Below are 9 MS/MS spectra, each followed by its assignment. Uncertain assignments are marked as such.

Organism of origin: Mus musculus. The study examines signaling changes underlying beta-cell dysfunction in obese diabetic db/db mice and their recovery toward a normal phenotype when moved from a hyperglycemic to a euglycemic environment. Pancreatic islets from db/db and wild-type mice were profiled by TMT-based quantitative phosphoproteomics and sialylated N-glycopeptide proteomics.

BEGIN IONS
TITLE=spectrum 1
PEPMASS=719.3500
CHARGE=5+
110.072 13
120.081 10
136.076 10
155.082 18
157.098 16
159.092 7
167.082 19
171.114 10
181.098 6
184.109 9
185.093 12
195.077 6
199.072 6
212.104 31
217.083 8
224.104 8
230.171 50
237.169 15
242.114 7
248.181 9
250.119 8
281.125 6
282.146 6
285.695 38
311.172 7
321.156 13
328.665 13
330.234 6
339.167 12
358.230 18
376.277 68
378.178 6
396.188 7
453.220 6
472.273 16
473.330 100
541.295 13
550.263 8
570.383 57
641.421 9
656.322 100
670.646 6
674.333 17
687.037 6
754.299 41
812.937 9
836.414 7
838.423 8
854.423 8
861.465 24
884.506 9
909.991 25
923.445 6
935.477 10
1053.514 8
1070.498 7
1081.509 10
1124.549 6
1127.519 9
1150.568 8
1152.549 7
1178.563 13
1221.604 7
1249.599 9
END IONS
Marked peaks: 376.277 (y1 +K[TMT6plex]), 473.330 (y2 +P), 237.169 (y2++), 570.383 (y3 +P), 285.695 (y3++), 641.421 (y4 +A), 884.506 (y6 +NE), 812.937 (y12++), 861.465 (y13++ +P), 909.991 (y14++ +P), 358.230 (b1 +[TMT6plex]-Q), 472.273 (b2 +N), 754.299 (b4 +S[Phospho]D), 541.295 (b3-H3PO4), 656.322 (b4-H3PO4), 854.423 (b6-H3PO4), 1070.498 (b8-H3PO4), 1127.519 (b9-H3PO4), 330.234 (a1), 155.082 (int GP), 157.098 (int PS-CO), 167.082 (int PS-H2O), 184.109 (int PN-CO), 185.093 (int PS), 199.072 (int SE-H2O), 212.104 (int PN), 217.083 (int SE), 224.104 (int GPS-H2O), 242.114 (int GPS), 282.146 (int PSP), 339.167 (int PGPS), 396.188 (int PSPN), 550.263 (int PGPSPN), 159.092 (imm W), 230.171 (whole tag)
Sequences that fit:
  [TMT6plex]-QNS[Phospho]DPTSEGPGPSPNPPSWVRPDNEAPPK[TMT6plex], 90%
Bond coverage: 11 of 28

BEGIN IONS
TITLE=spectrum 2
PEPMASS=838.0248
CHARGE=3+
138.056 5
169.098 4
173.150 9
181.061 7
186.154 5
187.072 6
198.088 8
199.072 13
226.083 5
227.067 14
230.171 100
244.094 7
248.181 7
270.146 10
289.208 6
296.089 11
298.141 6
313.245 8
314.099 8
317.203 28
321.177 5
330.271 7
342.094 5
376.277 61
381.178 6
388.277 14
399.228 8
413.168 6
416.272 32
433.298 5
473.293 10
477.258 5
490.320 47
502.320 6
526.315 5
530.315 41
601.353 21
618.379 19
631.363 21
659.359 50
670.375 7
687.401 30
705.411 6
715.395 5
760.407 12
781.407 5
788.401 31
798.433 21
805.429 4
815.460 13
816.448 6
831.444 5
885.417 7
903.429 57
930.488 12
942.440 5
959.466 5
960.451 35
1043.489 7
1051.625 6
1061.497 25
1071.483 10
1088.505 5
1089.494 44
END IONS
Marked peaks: -
Sequences that fit: no reliable match

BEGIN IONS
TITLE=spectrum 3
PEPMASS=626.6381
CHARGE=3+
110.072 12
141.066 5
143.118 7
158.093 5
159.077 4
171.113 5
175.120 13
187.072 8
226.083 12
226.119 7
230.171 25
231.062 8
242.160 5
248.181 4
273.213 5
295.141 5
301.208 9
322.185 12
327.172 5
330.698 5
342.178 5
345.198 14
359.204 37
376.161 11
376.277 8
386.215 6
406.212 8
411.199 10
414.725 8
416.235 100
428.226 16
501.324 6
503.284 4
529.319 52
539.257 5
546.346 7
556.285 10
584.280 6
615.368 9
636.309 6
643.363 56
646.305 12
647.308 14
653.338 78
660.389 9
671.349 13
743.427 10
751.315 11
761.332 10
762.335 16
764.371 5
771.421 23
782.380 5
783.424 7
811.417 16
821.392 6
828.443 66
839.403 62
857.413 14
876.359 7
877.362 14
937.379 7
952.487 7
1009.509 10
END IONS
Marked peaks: 175.120 (y1 +R), 359.204 (y3 +PS), 751.315 (y6 +PQS[Phospho]), 376.161 (y6++), 937.379 (y8 +GE), 301.208 (b1 +[TMT6plex]-A), 416.235 (b2 +D), 529.319 (b3 +L), 643.363 (b4 +N), 771.421 (b5 +Q), 828.443 (b6 +G), 158.093 (y1-NH3), 342.178 (y3-NH3), 428.226 (y4-H3PO4), 556.285 (y5-H3PO4), 653.338 (y6-H3PO4), 327.172 (y6-H3PO4++), 782.380 (y7-H3PO4), 839.403 (y8-H3PO4), 952.487 (y9-H3PO4), 1009.509 (y10-H3PO4), 811.417 (b6-NH3), 273.213 (a1), 501.324 (a3), 615.368 (a4), 743.427 (a5), 143.118 (int GI-CO), 159.077 (int GE-CO), 171.113 (int GI), 187.072 (int GE), 226.119 (int PQ), 230.171 (whole tag)
Sequences that fit:
  [TMT6plex]-ADLNQGIGEPQS[Phospho]PSR, 99%
Bond coverage: 10 of 14

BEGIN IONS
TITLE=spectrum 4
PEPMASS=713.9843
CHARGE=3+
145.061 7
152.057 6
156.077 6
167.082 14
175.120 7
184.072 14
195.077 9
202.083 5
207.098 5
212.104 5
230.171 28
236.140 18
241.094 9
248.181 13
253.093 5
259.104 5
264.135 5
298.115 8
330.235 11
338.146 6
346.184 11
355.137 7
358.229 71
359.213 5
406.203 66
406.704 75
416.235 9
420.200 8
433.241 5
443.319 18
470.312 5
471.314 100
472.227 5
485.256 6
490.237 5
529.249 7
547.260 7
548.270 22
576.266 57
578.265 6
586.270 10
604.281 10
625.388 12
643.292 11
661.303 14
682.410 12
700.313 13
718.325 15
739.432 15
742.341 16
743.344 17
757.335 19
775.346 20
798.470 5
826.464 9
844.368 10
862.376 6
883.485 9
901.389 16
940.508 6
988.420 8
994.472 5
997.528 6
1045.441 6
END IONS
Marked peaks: 175.120 (y1 +R), 346.184 (y4 +GGG), 490.237 (y6 +GS), 547.260 (y7 +G), 604.281 (y8 +G), 661.303 (y9 +G), 718.325 (y10 +G), 775.346 (y11 +G), 358.229 (b1 +[TMT6plex]-Q), 471.314 (b2 +I), 625.388 (b4 +PG), 682.410 (b5 +G), 739.432 (b6 +G), 826.464 (b7 +S), 883.485 (b8 +G), 940.508 (b9 +G), 997.528 (b10 +G), 472.227 (y6-H2O), 529.249 (y7-H2O), 586.270 (y8-H2O), 643.292 (y9-H2O), 700.313 (y10-H2O), 757.335 (y11-H2O), 844.368 (y12-H3PO4), 901.389 (y13-H3PO4), 988.420 (y14-H3PO4), 1045.441 (y15-H3PO4), 330.235 (a1), 443.319 (a2), 798.470 (a7), 145.061 (int GS), 184.072 (int GGS-H2O), 202.083 (int GGS), 212.104 (int PGG), 259.104 (int GGGS), 230.171 (whole tag)
Sequences that fit:
  [TMT6plex]-QIPGGGSGGGGSGS[Phospho]GGGGGGSGGGR, 80%
  [TMT6plex]-QIPGGGSGGGGS[Phospho]GSGGGGGGSGGGR, 15%
Localization is not certain.

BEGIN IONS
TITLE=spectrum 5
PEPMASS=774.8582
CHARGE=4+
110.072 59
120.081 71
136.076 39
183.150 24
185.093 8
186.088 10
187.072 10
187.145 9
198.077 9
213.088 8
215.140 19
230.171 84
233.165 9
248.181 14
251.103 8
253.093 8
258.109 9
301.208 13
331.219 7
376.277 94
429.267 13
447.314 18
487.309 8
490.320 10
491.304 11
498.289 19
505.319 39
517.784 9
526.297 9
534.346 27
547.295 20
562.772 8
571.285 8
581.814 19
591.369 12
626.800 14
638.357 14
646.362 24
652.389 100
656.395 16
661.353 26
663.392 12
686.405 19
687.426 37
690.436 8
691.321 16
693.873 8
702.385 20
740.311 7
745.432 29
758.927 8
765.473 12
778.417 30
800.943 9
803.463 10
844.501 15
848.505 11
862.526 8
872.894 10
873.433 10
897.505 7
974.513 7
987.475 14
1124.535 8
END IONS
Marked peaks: 376.277 (y1 +K[TMT6plex]), 505.319 (y2 +E), 652.389 (y3 +F), 765.473 (y4 +I), 862.526 (y5 +P), 301.208 (b1 +[TMT6plex]-A), 429.267 (b2 +Q), 740.311 (b10++), 487.309 (y2-H2O), 498.289 (b3-H3PO4), 661.353 (b4-H3PO4), 873.433 (b6-H3PO4), 987.475 (b7-H3PO4), 1124.535 (b8-H3PO4), 562.772 (b8-H3PO4++), 626.800 (b9-H3PO4++), 691.321 (b10-H3PO4++), 872.894 (b13-H3PO4++), 185.093 (int PD-CO), 213.088 (int PD), 258.109 (int QE), 110.072 (imm H), 120.081 (imm F), 136.076 (imm Y), 230.171 (whole tag)
Sequences that fit:
  [TMT6plex]-AQS[Phospho]YPDNHQEFTDYDNPIFEK[TMT6plex], 99%
Bond coverage: 8 of 20

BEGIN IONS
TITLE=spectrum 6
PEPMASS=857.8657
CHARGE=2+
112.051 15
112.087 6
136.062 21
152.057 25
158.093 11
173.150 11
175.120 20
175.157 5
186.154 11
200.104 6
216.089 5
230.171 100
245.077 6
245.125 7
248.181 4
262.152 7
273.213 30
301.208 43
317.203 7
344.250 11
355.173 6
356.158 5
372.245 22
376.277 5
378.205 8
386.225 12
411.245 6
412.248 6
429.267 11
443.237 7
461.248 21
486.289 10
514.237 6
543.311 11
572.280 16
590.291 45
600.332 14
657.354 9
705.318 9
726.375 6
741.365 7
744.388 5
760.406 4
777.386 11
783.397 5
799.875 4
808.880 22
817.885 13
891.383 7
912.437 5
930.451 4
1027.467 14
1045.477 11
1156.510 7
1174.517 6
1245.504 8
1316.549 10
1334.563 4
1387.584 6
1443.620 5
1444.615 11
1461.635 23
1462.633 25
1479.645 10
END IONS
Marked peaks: 175.120 (y1 +R), 262.152 (y2 +S), 461.248 (y4 +AQ), 590.291 (y5 +E), 705.318 (y6 +D), 891.383 (y8 +GE), 301.208 (b1 +[TMT6plex]-A), 372.245 (b2 +A), 429.267 (b3 +G), 486.289 (b4 +G), 543.311 (b5 +G), 600.332 (b6 +G), 657.354 (b7 +G), 158.093 (y1-NH3), 245.125 (y2-NH3), 443.237 (y4-H2O), 572.280 (y5-H2O), 1245.504 (y14-H3PO4), 1316.549 (y15-H3PO4), 726.375 (b8-H3PO4), 783.397 (b9-H3PO4), 912.437 (b10-H3PO4), 1027.467 (b11-H3PO4), 1156.510 (b12-H3PO4), 273.213 (a1), 344.250 (a2), 808.880 (parent-H3PO4++), 200.104 (int AQ), 245.077 (int ED), 112.087 (imm R-NH3), 230.171 (whole tag)
Sequences that fit:
  [TMT6plex]-AAGGGGGS[Phospho]GEDEAQSR, 99%
Bond coverage: 13 of 15

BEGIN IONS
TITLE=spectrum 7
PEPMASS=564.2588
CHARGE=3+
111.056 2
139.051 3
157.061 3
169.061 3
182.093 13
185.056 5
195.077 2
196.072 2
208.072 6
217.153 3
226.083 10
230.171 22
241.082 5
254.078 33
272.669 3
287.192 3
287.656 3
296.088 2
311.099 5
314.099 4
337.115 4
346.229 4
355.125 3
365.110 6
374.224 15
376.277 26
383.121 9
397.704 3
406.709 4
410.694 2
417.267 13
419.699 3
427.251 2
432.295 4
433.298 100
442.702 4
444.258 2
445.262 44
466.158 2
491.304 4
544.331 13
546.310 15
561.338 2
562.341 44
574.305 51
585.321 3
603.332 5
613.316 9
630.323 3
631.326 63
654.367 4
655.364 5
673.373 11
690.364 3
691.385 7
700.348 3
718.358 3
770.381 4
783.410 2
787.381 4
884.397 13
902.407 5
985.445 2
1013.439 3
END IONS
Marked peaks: 376.277 (y1 +K[TMT6plex]), 433.298 (y2 +G), 217.153 (y2++), 562.341 (y3 +E), 691.385 (y4 +E), 287.192 (b1 +[TMT6plex]-G), 374.224 (b2 +S), 445.262 (b3 +A), 574.305 (b4 +E), 631.326 (b5 +G), 718.358 (b6 +S), 544.331 (y3-H2O), 272.669 (y3-H2O++), 673.373 (y4-H2O), 427.251 (b3-H2O), 613.316 (b5-H2O), 700.348 (b6-H2O), 787.381 (b7-H3PO4), 902.407 (b8-H3PO4), 346.229 (a2), 417.267 (a3), 546.310 (a4), 603.332 (a5), 690.364 (a6), 230.171 (whole tag)
Sequences that fit:
  [TMT6plex]-GSAEGSS[Phospho]DEEGK[TMT6plex], 95%
Bond coverage: 10 of 11

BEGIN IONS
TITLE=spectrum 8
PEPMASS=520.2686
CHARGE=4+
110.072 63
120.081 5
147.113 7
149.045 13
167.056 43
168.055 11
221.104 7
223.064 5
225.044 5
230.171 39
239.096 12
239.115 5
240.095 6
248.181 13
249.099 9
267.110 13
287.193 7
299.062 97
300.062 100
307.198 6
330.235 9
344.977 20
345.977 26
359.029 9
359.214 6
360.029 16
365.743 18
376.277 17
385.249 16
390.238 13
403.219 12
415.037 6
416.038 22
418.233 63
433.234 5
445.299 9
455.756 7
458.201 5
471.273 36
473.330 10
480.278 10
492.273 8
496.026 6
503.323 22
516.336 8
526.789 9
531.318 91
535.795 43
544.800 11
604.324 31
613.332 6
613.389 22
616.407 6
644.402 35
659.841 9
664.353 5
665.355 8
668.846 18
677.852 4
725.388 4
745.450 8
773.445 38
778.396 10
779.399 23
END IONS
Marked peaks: 376.277 (y1 +K[TMT6plex]), 287.193 (b1 +[TMT6plex]-G), 418.233 (b2 +M), 531.318 (b3 +I), 644.402 (b4 +I), 773.445 (b5 +E), 455.756 (b6++ +H), 445.299 (y2-H3PO4), 516.336 (y3-H3PO4), 613.389 (y4-H3PO4), 307.198 (y4-H3PO4++), 385.249 (y5-H3PO4++), 471.273 (y7-H3PO4++), 535.795 (y8-H3PO4++), 604.324 (y9-H3PO4++), 668.846 (y10-H3PO4++), 725.388 (y11-H3PO4++), 390.238 (a2), 503.323 (a3), 616.407 (a4), 745.450 (a5), 239.115 (int EH-CO), 249.099 (int EH-H2O), 267.110 (int EH), 458.201 (int EGDR), 110.072 (imm H), 230.171 (whole tag)
Sequences that fit:
  [TMT6plex]-GMIIEHEGDRPAS[Phospho]K[TMT6plex], 99%
Bond coverage: 7 of 13

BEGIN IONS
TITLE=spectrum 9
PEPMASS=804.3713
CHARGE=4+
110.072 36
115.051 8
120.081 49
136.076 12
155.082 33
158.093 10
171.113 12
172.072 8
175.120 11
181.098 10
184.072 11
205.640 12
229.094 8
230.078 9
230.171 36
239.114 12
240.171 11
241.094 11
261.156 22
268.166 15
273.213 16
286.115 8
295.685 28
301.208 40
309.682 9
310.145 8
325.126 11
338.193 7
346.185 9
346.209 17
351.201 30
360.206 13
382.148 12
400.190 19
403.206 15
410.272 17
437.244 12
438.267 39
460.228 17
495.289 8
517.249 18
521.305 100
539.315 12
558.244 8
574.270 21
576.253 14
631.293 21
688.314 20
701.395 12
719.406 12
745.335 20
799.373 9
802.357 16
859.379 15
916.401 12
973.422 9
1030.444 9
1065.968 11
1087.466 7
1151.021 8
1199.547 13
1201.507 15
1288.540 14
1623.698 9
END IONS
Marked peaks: 175.120 (y1 +R), 346.185 (y4 +GGG), 403.206 (y5 +G), 460.228 (y6 +G), 517.249 (y7 +G), 574.270 (y8 +G), 631.293 (y9 +G), 688.314 (y10 +G), 745.335 (y11 +G), 802.357 (y12 +G), 859.379 (y13 +G), 916.401 (y14 +G), 973.422 (y15 +G), 1030.444 (y16 +G), 1087.466 (y17 +G), 1201.507 (y19 +GG), 1288.540 (y20 +S), 1623.698 (y23 +PTH), 1065.968 (y27++), 1151.021 (y29++ +GI), 1199.547 (y30++ +P), 301.208 (b1 +[TMT6plex]-A), 438.267 (b2 +H), 310.145 (b3++ +T[Phospho]), 158.093 (y1-NH3), 521.305 (b3-H3PO4), 261.156 (b3-H3PO4++), 309.682 (b4-H3PO4++), 719.406 (b5-H3PO4), 799.373 (b5-H2O), 360.206 (b5-H3PO4++), 400.190 (b5-H2O++), 437.244 (b7-H3PO4++), 273.213 (a1), 410.272 (a2), 115.051 (int GG), 155.082 (int PG), 171.113 (int GI), 172.072 (int GGG), 229.094 (int GGGG), 239.114 (int TH), 268.166 (int PGI), 110.072 (imm H), 136.076 (imm Y), 230.171 (whole tag)
Sequences that fit:
  [TMT6plex]-AHT[Phospho]PTPGIYMGRPTHSGGGGGGGGGGGGGGGGGGR, 65%
  [TMT6plex]-AHTPT[Phospho]PGIYMGRPTHSGGGGGGGGGGGGGGGGGGR, 30%
Localization is not certain.